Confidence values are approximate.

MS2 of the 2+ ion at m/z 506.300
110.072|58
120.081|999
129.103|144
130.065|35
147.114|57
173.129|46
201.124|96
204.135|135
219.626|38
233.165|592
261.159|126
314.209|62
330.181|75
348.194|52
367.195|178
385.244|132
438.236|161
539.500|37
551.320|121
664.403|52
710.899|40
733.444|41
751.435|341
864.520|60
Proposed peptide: FLSLIAYGK, probability 0.99
Modified residues: none
Molecular formula: C50H78N10O12
Calculated monoisotopic mass: 1010.5801 Da
Share of listed intensity explained: 93%
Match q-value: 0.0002
Order not fixed by the main ion series: none
Fragment annotation:
y1: 147.114
y2: 204.135
y3: 367.195
y4: 438.236
y5: 551.320
y6: 664.403
y7: 751.435
y8: 864.520
b2: 261.159
b3: 348.194
y1-H2O: 129.103
b3-H2O: 330.181
a2: 233.165
int. LS-CO: 173.129
int. LS: 201.124
int. LSL: 314.209
int. SLIA: 385.244
imm(F): 120.081

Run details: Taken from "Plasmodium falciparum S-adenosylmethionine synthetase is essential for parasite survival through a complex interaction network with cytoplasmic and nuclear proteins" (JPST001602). Sample details: organism: Plasmodium falciparum; strain: NF54; extract: streptavidin pull-down of biotinylated proteins; method: nanoLC-MS/MS Orbitrap Exploris 480 DDA positive mode. Proteins were digested with trypsin. Fragmentation: HCD.